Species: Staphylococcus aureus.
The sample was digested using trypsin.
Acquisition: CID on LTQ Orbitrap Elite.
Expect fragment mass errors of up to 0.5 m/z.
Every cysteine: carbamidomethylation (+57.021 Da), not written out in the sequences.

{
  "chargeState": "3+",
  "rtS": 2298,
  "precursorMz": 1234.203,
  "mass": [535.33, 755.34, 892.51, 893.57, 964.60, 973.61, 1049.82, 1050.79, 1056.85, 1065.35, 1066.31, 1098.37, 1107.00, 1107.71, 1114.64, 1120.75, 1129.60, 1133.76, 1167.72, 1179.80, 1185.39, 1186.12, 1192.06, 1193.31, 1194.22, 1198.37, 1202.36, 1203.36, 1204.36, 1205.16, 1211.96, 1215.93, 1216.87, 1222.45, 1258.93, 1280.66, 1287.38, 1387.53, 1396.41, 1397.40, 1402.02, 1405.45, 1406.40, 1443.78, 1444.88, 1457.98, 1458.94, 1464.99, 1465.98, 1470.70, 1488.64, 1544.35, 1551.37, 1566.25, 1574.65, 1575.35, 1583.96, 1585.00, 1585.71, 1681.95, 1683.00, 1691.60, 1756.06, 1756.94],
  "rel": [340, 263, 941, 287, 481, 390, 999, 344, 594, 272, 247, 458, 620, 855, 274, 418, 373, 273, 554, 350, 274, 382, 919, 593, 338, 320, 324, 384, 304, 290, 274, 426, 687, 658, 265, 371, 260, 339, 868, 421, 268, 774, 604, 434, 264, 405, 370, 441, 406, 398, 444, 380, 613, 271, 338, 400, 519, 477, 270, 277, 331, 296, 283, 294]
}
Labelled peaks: none made
Peptide candidates: unassigned
Observed mass: 3699.587 Da